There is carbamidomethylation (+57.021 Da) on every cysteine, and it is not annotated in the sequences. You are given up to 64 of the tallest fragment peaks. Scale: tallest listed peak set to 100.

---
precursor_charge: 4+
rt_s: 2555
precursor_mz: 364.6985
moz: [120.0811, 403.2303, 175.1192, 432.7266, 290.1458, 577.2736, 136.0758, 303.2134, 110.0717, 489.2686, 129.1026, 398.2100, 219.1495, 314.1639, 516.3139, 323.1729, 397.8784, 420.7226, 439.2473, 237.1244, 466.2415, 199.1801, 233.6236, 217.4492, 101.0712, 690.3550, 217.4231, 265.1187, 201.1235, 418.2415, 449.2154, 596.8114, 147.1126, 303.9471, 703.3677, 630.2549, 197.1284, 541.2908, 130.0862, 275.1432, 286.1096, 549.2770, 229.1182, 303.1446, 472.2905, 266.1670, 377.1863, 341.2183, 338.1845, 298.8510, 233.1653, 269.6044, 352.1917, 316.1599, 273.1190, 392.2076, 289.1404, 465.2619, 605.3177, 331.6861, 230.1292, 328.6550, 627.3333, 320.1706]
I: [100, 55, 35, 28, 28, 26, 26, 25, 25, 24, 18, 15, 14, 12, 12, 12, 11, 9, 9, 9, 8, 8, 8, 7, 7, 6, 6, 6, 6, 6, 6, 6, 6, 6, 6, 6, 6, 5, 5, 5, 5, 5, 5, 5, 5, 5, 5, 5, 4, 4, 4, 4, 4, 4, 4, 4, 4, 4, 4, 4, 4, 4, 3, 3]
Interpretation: FVQLQHGDIDKR
ID confidence: 99%
Mods: none; Monoisotopic mass: 1454.7630 Da; Share of listed intensity explained: 36%; Bond coverage: 8 of 11; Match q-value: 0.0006; Protein match: Cytoplasmic polyadenylation element-binding protein 2 (Cpeb2, Q812E0); Position in protein: 435-446; Species: Mus musculus; Stretches of unproven order: F1-V2, L4-Q5, G7-D8
Annotation: F immonium = 120.0811; y(1) = 175.1192; y(2) = 303.2134; H immonium = 110.0717; a(2) = 219.1495; y(7)^2 = 420.7226; Q immonium = 101.0712; y(3) = 418.2415; y(10)-17^2 = 596.8114; y(6) = 703.3677; y(9)^2 = 541.2908; y(4)^2 = 266.1670; int VQL = 341.2183; y(6)^2 = 352.1917; y(10)^2 = 605.3177

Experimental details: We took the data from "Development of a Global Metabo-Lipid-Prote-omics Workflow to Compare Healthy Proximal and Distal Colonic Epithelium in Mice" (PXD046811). The sample was prepared from Mus musculus. Sample conditions: genotype: wild type; health: healthy. Cleaved with trypsin. Data were collected with HCD fragmentation on Q Exactive HF-X.